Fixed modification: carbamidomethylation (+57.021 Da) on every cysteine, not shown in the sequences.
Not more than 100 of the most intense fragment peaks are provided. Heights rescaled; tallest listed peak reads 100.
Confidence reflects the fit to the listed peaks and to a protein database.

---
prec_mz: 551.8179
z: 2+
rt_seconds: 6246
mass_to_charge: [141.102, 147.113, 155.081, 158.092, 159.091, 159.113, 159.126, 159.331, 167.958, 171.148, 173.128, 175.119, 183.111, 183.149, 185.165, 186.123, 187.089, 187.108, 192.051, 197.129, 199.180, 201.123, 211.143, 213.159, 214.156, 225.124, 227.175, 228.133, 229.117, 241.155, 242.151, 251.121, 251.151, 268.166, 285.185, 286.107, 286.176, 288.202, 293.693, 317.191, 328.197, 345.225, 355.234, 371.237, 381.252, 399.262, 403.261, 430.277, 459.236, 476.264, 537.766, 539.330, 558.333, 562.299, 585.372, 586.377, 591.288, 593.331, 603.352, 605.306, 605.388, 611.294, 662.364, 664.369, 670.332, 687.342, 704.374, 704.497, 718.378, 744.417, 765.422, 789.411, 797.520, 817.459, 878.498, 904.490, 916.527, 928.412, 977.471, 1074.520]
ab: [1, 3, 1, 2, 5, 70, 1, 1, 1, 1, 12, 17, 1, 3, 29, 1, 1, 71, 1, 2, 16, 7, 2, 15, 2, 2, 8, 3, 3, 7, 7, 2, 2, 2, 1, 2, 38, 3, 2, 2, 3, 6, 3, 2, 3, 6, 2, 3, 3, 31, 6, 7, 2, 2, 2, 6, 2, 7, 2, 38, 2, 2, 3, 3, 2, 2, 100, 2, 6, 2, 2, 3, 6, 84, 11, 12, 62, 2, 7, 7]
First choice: SVVIVEMGLR
Confidence: almost certain
Modifications: none
Calculated mass: 1101.6216 Da
Mass error: -0.3 ppm
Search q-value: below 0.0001
Observed mass: 1101.621 Da
Stretches of unproven order: S1-V2
Peak identities: y1-NH3 = 158.09, a2 = 159.11, y1 = 175.12, VI-CO internal = 185.17, b2 = 187.11, VE-CO internal = 201.12, VI internal = 213.16, VE internal = 229.12, b3-H2O = 268.17, b3 = 286.18, y2 = 288.20, y3-NH3 = 328.20, y3 = 345.23, b4-H2O = 381.25, b4 = 399.26, y4-NH3 = 459.24, y4 = 476.26, y5 = 605.31, y6-NH3 = 687.34, y6 = 704.37, y7 = 817.46, y8 = 916.53

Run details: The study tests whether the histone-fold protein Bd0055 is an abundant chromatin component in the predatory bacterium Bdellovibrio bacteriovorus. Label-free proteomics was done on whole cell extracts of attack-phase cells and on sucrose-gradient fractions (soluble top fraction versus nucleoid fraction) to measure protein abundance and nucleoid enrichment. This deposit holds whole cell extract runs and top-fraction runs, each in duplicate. Sample details: organism: Bdellovibrio bacteriovorus; material: cells; extract: whole cell extract; method: Q Exactive, HCD, 120 min gradient. The sample was digested using trypsin. Tandem mass spectra were obtained by HCD.